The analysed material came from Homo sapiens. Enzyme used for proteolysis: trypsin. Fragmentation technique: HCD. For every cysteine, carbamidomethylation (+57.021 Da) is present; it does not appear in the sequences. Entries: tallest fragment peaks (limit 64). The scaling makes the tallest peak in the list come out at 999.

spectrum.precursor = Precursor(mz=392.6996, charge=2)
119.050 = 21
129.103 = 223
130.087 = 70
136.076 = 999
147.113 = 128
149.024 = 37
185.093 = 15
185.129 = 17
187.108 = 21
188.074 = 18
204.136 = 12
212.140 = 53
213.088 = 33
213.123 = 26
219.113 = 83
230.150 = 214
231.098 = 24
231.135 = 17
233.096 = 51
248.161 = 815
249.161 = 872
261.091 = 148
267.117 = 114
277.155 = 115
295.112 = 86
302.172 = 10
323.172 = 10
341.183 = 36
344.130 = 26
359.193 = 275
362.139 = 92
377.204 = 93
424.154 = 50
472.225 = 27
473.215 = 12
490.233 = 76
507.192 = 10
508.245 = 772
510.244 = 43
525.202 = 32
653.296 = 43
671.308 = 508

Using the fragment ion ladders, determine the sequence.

With m/z 392.6996 and charge 2+, the precursor has a neutral mass of 783.385 Da.

y series read C-terminus first; origin at water plus a proton (19.018):
y1 147.113: +128.095 = K
y2 248.161: +101.048 = T
y3 377.204: +129.043 = E
y4 508.245: +131.041 = M
y5 671.308: +163.063 = Y
Subtract the last y ion from the whole peptide (MH+): 113.08 = L/I

Peptide: LYMETK | calculated mass: 783.384 Da. The ladders do not distinguish L from I.

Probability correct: 99%
Peak assignments: y1-H2O 129.103; y1-NH3 130.087; imm Y 136.076; y1 147.113; int. ET-H2O 213.088; y2-H2O 230.150; int. ET 231.098; y2-NH3 231.135; int. ME-CO 233.096; y2 248.161; a2 249.161; int. ME 261.091; int. YM-CO 267.117; b2 277.155; int. YM 295.112; int. MET-H2O 344.130; y3-H2O 359.193; int. MET 362.139; y3 377.204; int. YME 424.154; y4-H2O 490.233; y4 508.245; int. YMET 525.202; y5-H2O 653.296; y5 671.308